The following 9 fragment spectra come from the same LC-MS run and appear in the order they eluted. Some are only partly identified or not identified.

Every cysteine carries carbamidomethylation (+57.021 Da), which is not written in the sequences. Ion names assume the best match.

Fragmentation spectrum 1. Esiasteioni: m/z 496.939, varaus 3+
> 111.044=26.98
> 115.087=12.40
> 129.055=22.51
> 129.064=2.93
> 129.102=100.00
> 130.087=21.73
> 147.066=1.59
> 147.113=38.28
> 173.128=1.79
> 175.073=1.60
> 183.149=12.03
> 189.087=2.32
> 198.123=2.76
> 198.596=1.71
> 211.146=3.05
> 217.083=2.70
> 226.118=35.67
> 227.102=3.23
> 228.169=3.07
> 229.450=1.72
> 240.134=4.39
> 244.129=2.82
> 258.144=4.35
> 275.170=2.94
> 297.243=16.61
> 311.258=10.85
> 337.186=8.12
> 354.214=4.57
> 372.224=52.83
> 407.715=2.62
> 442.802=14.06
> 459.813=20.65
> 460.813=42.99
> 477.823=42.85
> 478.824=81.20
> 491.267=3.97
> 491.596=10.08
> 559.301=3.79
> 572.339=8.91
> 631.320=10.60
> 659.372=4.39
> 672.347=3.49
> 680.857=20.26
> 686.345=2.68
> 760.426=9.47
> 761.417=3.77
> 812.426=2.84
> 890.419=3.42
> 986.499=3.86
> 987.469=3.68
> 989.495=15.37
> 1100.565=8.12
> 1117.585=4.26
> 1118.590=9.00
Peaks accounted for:
y1-H2O 129.102
y1-NH3 130.087
y1 147.113
b2-NH3 211.146
b2 228.169
y2-NH3 258.144
y2 275.170
y3-H2O 354.214
y3 372.224
parent-NH3 3+ 491.267
b10 2+ 559.301
y5 572.339
y11 2+ 631.320
y6 659.372
y12-NH3 2+ 672.347
y12 2+ 680.857
y7 760.426
b7-H2O 812.426
b9-NH3 987.469
b10-NH3 1100.565
b10 1117.585
Candidates, best first: {"KVERSETSSLPQK": "firm"}
Modifications: none
Taxon: Homo sapiens

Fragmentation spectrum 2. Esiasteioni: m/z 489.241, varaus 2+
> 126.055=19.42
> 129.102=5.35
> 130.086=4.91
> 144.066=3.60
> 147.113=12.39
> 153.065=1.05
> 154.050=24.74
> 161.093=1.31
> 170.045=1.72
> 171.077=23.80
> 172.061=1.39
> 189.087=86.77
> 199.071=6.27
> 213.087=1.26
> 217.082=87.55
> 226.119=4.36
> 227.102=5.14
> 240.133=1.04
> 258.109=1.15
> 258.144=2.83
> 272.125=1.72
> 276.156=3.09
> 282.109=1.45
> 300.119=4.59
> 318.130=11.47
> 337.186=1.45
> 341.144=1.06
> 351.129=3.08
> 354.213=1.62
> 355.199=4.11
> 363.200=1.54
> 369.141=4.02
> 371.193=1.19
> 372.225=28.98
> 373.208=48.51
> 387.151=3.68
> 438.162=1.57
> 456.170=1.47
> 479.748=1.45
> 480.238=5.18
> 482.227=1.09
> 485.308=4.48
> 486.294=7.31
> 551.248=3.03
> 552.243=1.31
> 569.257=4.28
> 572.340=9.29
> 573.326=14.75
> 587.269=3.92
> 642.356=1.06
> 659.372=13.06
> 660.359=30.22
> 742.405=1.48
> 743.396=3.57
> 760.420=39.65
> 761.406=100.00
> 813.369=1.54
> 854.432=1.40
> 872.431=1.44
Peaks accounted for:
y1-H2O 129.102
y1-NH3 130.086
y1 147.113
a2 189.087
b2-H2O 199.071
b2 217.082
int PQ(deam) 227.102
y2-H2O 258.144
y2 276.156
b3-H2O 300.119
b3 318.130
y3-H2O 355.199
y3 373.208
b4-H2O 387.151
parent-H2O 2+ 480.238
y4 486.294
y5 573.326
b6-H2O 587.269
y6 660.359
y7-H2O 743.396
y7 761.406
b8-H2O 813.369
y8-H2O 872.431
Candidates, best first: {"SETSSLPQ(deam)K": "firm"}
Modifications: deamidation on Q8
Taxon: Homo sapiens

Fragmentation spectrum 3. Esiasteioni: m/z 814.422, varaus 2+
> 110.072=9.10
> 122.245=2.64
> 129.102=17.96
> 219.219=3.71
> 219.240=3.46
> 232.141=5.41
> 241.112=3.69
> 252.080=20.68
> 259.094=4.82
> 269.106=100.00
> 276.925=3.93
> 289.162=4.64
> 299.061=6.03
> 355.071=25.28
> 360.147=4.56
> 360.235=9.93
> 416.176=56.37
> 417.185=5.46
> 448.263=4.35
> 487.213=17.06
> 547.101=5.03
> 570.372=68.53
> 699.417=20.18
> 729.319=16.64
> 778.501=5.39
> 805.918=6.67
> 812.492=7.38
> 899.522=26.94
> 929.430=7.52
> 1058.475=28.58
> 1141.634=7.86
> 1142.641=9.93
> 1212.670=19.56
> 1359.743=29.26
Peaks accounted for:
immonium H 110.072
y1-H2O 129.102
a2 241.112
b2 269.106
y3 360.235
b3 416.176
b4 487.213
y5 570.372
y6 699.417
b6 729.319
parent-NH3 2+ 805.918
y7 812.492
y8 899.522
b8 929.430
b9 1058.475
y10 1141.634
y10 13C 1142.641
y11 1212.670
y12 1359.743
Candidates, best first: {"MHFANQSIEPLGRK": "firm"}
Modifications: none
Taxon: Homo sapiens

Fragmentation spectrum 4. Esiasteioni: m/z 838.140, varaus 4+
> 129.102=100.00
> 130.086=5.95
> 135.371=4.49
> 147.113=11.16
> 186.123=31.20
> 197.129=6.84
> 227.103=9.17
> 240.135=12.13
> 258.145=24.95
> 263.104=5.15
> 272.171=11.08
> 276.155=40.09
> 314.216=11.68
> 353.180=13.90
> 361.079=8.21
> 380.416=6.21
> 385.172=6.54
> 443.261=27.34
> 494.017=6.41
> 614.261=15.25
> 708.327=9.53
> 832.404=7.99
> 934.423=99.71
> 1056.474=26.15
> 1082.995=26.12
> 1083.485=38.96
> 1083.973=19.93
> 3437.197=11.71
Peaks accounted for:
y1-H2O 129.102
y1-NH3 130.086
y1 147.113
y2-H2O 258.145
y2 276.155
b3-NH3 353.180
int PTGE 385.172
y6 708.327
y8 934.423
y19 2+ 1082.995
Candidates, best first: {"QIQNMEQKGKPTGEVEEMTEKPEMTAEEK": "tentative"}

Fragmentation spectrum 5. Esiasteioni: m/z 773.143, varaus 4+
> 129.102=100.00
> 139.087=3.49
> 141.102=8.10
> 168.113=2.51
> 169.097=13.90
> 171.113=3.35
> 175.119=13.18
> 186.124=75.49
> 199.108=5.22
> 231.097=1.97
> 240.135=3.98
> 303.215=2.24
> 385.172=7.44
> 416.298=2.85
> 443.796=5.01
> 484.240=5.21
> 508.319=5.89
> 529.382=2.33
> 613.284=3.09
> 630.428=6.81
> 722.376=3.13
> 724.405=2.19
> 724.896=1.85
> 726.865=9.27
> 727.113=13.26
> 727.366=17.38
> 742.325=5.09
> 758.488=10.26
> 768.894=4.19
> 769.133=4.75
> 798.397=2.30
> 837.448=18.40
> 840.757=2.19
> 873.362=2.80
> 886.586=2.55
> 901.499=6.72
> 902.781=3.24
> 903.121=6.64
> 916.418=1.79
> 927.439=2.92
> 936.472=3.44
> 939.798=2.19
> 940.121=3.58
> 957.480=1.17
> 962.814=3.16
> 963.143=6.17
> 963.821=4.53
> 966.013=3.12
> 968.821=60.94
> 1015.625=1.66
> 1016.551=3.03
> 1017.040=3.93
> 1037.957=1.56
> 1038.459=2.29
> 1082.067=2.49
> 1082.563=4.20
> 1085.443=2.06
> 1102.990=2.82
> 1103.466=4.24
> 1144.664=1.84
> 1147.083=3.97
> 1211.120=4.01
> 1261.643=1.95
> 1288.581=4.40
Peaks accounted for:
b2-H2O 168.113
b2-NH3 169.097
int PT-CO 171.113
y1 175.119
b2 186.124
int PT 199.108
int TE 231.097
y2 303.215
int PTGE 385.172
y3 416.298
y7 2+ 443.796
int EKPE 484.240
y8 2+ 508.319
y4 529.382
int PTGEVE 613.284
y5 630.428
y12 2+ 724.405
y25 4+ 726.865
y25 4+ 13C 727.113
y25 4+ 13C2 727.366
y6 758.488
parent-NH3 4+ 768.894
b8 798.397
y14 2+ 837.448
y21 3+ 840.757
y7 886.586
y15 2+ 901.499
y23 3+ 902.781
y23 3+ 13C 903.121
b9 927.439
y24 3+ 936.472
y16 2+ 966.013
y25 3+ 968.821
y8 1015.625
y17 2+ 1016.551
b19 2+ 1037.957
b19 2+ 13C 1038.459
y18 2+ 1082.067
y18 2+ 13C 1082.563
y9 1144.664
y20 2+ 1211.120
b12 1288.581
Candidates, best first: {"GKPTGEVEEMTEKPEMTAEEKQTLLKR": "firm"}
Modifications: none
Taxon: Homo sapiens

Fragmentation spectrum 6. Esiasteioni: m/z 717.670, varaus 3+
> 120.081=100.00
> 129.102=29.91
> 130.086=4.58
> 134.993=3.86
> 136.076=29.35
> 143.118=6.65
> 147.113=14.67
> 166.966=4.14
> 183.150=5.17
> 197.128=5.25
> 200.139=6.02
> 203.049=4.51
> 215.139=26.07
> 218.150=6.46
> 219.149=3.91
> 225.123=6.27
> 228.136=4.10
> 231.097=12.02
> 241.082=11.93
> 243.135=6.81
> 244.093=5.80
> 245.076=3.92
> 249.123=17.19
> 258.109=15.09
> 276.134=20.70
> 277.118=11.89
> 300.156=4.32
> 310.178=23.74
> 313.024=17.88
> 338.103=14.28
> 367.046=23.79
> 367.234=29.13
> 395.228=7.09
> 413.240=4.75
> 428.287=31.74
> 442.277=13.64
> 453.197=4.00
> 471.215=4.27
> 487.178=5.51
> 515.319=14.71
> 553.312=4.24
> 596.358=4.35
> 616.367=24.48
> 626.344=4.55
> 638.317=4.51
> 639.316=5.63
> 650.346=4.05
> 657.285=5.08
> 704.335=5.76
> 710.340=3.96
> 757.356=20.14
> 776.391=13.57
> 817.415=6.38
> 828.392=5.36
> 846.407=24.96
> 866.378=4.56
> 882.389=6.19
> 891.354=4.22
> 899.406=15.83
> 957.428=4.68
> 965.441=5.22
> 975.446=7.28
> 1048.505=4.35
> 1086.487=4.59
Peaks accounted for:
immonium F 120.081
y1-H2O 129.102
y1-NH3 130.086
y1 147.113
y2-H2O 200.139
a2 215.139
y2 218.150
b2-H2O 225.123
b2 243.135
b3 300.156
b4-H2O 395.228
b4 413.240
y4 428.287
int NEDQ 487.178
y5 515.319
y6 616.367
b6-H2O 638.317
y7 776.391
b8-NH3 882.389
b8 899.406
Candidates, best first: {"EIGINEDQFQ(deam)EACTSPLAK": "tentative", "EIGINEDQ(deam)FQEACTSPLAK": "speculative"}
Positional isomers that this scan does not fully resolve.
Taxon: Homo sapiens

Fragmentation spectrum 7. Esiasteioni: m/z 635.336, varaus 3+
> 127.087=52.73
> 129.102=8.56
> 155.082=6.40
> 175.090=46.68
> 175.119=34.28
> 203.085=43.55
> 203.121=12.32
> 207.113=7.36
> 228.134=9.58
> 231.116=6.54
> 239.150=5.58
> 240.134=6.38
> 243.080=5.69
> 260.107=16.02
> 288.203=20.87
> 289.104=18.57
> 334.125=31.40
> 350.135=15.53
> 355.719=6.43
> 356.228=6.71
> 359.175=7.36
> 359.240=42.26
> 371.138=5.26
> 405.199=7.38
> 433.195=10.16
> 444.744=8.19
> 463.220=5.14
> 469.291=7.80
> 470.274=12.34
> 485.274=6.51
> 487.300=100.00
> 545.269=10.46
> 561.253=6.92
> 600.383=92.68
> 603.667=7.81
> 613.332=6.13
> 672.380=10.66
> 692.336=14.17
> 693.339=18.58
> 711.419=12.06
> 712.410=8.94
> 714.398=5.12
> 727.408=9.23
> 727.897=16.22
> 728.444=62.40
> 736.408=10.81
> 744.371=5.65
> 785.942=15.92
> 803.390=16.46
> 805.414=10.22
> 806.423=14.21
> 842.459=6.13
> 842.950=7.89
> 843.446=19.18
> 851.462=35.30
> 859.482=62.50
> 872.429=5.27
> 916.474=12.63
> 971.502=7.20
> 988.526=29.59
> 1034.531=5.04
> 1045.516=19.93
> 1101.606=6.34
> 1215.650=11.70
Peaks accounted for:
a2 175.090
y1 175.119
b2 203.085
int MV-CO 203.121
int VQ 228.134
int MV 231.116
int MQ 260.107
y2 288.203
b3 334.125
int VQK 356.228
int MVQ 359.175
y3 359.240
a4 405.199
b4 433.195
y4-H2O 469.291
y4-NH3 470.274
int KNIE 485.274
y4 487.300
b5 561.253
y5 600.383
y11 2+ 672.380
y6-NH3 711.419
y12-H2O 2+ 727.408
y12-NH3 2+ 727.897
y6 728.444
y12 2+ 736.408
y13 2+ 785.942
b7 803.390
y7-NH3 842.459
y14-NH3 2+ 842.950
y14 2+ 851.462
y7 859.482
b8 916.474
y8-NH3 971.502
y8 988.526
b9 1045.516
y9 1101.606
y10 1215.650
Candidates, best first: {"AMMVQKNIEMQLQAIR": "firm"}
Modifications: none
Taxon: Homo sapiens

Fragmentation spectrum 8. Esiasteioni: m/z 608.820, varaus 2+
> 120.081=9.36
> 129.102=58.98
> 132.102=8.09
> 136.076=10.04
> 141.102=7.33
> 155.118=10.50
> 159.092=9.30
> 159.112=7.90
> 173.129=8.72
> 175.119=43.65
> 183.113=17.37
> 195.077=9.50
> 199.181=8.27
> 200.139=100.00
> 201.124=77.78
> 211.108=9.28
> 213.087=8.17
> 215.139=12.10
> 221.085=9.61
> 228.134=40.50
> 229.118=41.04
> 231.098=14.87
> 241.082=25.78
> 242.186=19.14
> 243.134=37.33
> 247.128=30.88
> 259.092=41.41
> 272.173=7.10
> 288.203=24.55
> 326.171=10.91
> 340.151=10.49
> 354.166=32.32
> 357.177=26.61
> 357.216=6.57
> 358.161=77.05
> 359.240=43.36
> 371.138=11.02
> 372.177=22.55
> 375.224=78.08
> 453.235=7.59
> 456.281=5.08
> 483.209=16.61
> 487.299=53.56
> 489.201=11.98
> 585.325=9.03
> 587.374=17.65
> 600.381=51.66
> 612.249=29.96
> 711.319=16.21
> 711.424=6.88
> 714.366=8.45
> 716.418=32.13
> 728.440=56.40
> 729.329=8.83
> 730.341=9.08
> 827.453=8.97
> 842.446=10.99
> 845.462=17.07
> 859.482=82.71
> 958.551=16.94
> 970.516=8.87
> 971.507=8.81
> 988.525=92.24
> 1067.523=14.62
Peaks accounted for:
y1 175.119
a2 201.124
b2-H2O 211.108
int IE-CO 215.139
b2 229.118
int IE 243.134
y2 288.203
b3-H2O 340.151
b3 358.161
y3 359.240
y4 487.299
b4 489.201
y5 600.381
y6 728.440
b6 730.341
y7 859.482
y8-H2O 970.516
y8-NH3 971.507
y8 988.525
Candidates, best first: {"N(deam)IEMQLQAIR": "firm"}
Modifications: deamidation on N1
Taxon: Homo sapiens
Further peaks fit a co-eluting peptide: EELEEVIKDI (2+), giving y1 132.102, y2 247.128, b2 259.092, b3 372.177, y3 375.224, y5 587.374, y6 716.418, b6 729.329, y7 845.462, y8 958.551

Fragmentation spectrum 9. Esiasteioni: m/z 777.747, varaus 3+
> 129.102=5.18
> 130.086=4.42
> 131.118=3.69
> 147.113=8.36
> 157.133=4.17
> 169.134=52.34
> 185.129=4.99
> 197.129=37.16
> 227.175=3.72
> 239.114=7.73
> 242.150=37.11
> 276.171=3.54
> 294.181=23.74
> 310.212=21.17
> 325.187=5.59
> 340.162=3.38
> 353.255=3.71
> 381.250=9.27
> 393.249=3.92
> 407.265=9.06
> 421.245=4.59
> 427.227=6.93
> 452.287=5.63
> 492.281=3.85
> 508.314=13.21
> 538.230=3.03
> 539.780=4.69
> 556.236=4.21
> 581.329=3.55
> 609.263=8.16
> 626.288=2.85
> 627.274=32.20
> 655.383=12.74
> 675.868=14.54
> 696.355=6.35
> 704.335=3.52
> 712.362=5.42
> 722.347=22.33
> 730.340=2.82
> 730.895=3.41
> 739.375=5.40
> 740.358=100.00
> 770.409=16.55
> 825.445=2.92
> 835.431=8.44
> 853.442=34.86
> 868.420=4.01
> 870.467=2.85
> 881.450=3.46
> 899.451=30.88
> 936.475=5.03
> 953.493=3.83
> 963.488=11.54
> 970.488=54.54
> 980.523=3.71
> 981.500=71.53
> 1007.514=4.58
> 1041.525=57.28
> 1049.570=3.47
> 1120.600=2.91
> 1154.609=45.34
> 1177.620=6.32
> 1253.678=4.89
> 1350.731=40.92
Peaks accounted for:
y1-H2O 129.102
y1-NH3 130.086
y1 147.113
int AI-CO 157.133
int PV-CO 169.134
int AI 185.129
int PV 197.129
int IL 227.175
b2 239.114
int LQ 242.150
y2-H2O 276.171
y2 294.181
int PVL 310.212
int QPV 325.187
b3 340.162
int PVLA 381.250
y3 407.265
b8 2+ 427.227
int ILQP 452.287
y4 508.314
b5-H2O 538.230
b10 2+ 539.780
b5 556.236
int PVLAAE 581.329
b6-H2O 609.263
b6 627.274
y5 655.383
y12 2+ 675.868
a7 712.362
b7-H2O 722.347
y13-H2O 2+ 730.895
b7 740.358
y6 770.409
a8 825.445
b8-H2O 835.431
b8 853.442
y7 899.451
b9-H2O 963.488
y8 970.488
b9 981.500
y9 1041.525
y10 1154.609
b11 1177.620
y11 1253.678
y12 1350.731
Candidates, best first: {"THTSQ(deam)AILQPVLAAEDFTIFK": "firm"}
Modifications: deamidation on Q5
Taxon: Homo sapiens

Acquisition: The sample was obtained from Homo sapiens. Proteins were subjected to digestion with trypsin. Fragmentation type: HCD.